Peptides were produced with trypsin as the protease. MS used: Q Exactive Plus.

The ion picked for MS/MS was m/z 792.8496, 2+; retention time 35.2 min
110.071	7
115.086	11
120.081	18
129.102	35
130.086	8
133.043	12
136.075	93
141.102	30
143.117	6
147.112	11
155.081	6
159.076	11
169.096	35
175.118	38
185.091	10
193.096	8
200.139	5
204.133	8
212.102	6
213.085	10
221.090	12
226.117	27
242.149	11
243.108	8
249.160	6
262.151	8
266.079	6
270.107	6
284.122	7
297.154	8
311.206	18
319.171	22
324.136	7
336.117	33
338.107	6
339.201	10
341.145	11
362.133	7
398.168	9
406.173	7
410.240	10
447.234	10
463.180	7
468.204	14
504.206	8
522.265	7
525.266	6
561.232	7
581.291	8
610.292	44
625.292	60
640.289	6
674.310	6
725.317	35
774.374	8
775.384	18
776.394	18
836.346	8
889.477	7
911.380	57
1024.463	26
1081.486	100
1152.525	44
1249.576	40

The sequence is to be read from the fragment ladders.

With m/z 792.8496 and charge 2+, the precursor has a neutral mass of 1583.685 Da.

Start at 19.018 (water plus a proton) and follow the y series from the C-terminus:
y1 175.118: +156.100 = R
y2 262.151: +87.033 = S
y3 319.171: +57.020 = G
y4 447.234: +128.063 = Q
y5 610.292: +163.058 = Y
y6 725.317: +115.025 = D
y7 911.380: +186.063 = E(+57.02)
y8 1024.463: +113.083 = L/I
y9 1081.486: +57.023 = G
y10 1152.525: +71.039 = A
y11 1249.576: +97.051 = P
End of the y ladder to MH+: 335.12 = an unread stretch

b ions: N-terminus first, starting mass one proton (1.007):
b2 221.090: +220.083 = a gap (could be G + Y, in either order)
b3 336.117: +115.027 = D
b5 504.206: +168.089 = a gap (could be A + P, in either order)
b6 561.232: +57.026 = G
b7 674.310: +113.078 = L/I

Sequence with mass gaps: <220.083>DPAGLE[Carbamidomethyl]DYQGSR. Any L could be I.

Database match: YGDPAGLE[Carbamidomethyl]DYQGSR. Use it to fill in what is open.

- YG: calculated 220.085, observed 220.083
Whole peptide: calculated 1583.685 Da, measured 1583.685.

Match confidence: 0.90
Labelled peaks: immonium Y at 136.075, PA-28 internal at 141.102, PA internal at 169.096, y1 at 175.118, DP-28 internal at 185.091, a2 at 193.096, DP internal at 213.085, b2 at 221.090, PAG internal at 226.117, AGL internal at 242.149, y2 at 262.151, GDP internal at 270.107, DPA internal at 284.122, y3 at 319.171, b3 at 336.117, PAGL internal at 339.201, GDPA internal at 341.145, y4 at 447.234, b5 at 504.206, PAGLE[Carbamidomethyl] internal at 525.266, b6 at 561.232, y5 at 610.292, y11(2+) at 625.292, PAGLE[Carbamidomethyl]D internal at 640.289, b7 at 674.310, y6 at 725.317, y7 at 911.380, y8 at 1024.463, y9 at 1081.486, y10 at 1152.525, y11 at 1249.576